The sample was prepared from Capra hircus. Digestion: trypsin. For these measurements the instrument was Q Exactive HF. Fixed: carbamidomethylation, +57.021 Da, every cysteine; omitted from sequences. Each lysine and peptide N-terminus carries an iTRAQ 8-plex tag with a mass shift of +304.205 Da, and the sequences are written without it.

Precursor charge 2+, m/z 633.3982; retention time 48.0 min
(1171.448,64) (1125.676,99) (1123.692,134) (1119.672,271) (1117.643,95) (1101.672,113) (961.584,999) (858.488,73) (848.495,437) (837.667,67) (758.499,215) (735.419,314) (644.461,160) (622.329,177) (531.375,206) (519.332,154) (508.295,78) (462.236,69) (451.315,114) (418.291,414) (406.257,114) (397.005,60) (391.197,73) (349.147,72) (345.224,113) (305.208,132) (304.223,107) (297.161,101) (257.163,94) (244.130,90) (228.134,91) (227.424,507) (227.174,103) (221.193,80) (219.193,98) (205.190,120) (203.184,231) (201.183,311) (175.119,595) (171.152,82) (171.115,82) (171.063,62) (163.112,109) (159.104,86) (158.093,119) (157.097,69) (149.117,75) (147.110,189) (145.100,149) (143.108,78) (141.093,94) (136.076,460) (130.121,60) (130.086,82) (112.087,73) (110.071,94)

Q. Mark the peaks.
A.
175.119	y1
345.224	y3
508.295	y4
622.329	y5
735.419	y6
848.495	y7
418.291	b1
531.375	b2
644.461	b3
758.499	b4
158.093	y1-NH3
257.163	y2-NH3
349.147	int NYA
391.197	int LNY
462.236	int LNYA
112.087	immonium R-NH3
136.076	immonium Y

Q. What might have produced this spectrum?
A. LLLNYAVR
Certainty: secure

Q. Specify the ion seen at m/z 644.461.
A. m/z: 644.461 | Ion: b3 | Description: the first 3 residues (LLL), charge 1+